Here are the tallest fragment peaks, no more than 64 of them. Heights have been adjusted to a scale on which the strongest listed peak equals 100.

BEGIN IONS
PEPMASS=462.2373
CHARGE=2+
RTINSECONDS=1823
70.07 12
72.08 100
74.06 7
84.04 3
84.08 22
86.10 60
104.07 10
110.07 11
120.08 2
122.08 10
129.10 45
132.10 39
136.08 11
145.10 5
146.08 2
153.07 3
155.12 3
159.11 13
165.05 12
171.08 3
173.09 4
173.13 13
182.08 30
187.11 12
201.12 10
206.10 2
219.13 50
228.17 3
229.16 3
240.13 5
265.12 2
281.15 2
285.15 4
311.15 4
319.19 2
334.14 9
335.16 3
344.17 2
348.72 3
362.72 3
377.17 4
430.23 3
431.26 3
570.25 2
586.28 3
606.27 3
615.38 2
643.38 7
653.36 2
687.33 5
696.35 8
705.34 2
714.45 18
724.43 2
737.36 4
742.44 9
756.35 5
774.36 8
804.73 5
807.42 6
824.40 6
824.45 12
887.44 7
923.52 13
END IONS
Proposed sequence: VSKDSSTSL - 0.99
Calculated monoisotopic mass: 922.4607 Da; Share of listed intensity explained: 51%; Species: Homo sapiens; Measured neutral mass: 922.460 Da; Stretches of unproven order: K3-D4, S5-T7
Fragment assignments:
ion	m/z
y_1	132.10
y_2	219.13
y_7	737.36
y_8	824.40
b_2	187.11
b_4	430.23
b_7	705.34
y_2-H2O	201.12
b_6-H2O	586.28
b_7-H2O	687.33
b_7-H2O++	344.17
b_8-H2O	774.36
a_2	159.11
Imm-V	72.08
Imm-T	74.06
Imm-K-NH3	84.08
Imm-L/I	86.10

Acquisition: Species in the dataset: Homo sapiens and Human immunodeficiency virus 1. Sample conditions: strain: CD4.221-C*12:02; material: B lymphoblastoid cells; treatment: HIV-1 NL4-3 infection; genotype: virus wild type; time: 3 days post infection; extract: HLA class I peptides (W6/32 immunoprecipitation); fraction: even fraction pool. Data were acquired on peptides that had not been treated with a protease. The instrument was Q Exactive HF.